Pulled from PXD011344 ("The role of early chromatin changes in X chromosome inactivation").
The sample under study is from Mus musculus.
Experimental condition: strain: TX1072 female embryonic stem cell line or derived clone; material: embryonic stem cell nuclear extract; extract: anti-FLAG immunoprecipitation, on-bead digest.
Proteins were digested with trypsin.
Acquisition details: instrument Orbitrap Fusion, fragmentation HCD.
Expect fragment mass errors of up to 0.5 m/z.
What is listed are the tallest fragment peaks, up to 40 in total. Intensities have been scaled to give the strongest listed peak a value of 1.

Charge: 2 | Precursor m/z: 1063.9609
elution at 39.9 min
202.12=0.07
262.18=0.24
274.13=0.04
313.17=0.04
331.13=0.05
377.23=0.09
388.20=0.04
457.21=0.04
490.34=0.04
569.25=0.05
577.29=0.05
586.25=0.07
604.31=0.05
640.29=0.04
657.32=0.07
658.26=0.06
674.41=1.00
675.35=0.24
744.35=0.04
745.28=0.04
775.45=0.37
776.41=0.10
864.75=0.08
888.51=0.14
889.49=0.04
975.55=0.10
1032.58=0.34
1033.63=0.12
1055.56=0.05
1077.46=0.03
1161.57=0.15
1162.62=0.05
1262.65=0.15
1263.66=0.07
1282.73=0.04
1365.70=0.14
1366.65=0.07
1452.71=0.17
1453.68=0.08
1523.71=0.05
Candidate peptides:
1) NSEGSEASCTEGSLTPSLDSR | secure
Mods: none
Precursor error: +0.1 ppm
Backbone bonds with an ion: 17 of 20
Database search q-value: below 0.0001
Measured neutral mass: 2125.907 Da
Interpreted peaks: 202.12 b2 | 262.18 y2 | 313.17 b3-H2O | 331.13 b3 | 377.23 y3 | 388.20 b4 | 457.21 b5-H2O | 490.34 y4 | 577.29 y5 | 586.25 b6-H2O | 604.31 b6 | 674.41 y6 | 744.35 b8-H2O | 775.45 y7 | 776.41 y7 isotope | 888.51 y8 | 889.49 y8 isotope | 975.55 y9 | 1032.58 y10 | 1033.63 y10 isotope | 1077.46 b11-H2O | 1161.57 y11 | 1162.62 y11 isotope | 1262.65 y12 | 1263.66 y12 isotope | 1365.70 y13 | 1366.65 y13 isotope | 1452.71 y14 | 1523.71 y15